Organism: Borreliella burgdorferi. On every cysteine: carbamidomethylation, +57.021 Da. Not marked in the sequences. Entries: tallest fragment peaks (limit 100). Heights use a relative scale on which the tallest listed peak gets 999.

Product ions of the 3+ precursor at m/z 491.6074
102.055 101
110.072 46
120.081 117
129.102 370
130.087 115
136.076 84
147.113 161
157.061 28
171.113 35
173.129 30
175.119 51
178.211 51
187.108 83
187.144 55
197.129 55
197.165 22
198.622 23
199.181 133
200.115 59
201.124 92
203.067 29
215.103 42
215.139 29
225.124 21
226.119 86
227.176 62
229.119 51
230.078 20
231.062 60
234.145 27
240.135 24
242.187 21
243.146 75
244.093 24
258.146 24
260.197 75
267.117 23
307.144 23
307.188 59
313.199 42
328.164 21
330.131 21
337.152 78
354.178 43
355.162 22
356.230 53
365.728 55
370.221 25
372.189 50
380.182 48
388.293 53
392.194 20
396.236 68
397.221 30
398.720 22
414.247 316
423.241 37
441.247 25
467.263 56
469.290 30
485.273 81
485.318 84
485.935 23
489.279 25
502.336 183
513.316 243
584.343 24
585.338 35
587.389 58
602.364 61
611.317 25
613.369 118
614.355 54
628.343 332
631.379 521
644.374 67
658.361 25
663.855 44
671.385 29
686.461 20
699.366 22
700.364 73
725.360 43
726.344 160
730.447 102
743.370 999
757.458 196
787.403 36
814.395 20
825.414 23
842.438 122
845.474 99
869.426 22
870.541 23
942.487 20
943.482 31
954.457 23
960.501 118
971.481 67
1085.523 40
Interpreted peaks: nothing assigned
Rank 1: unassigned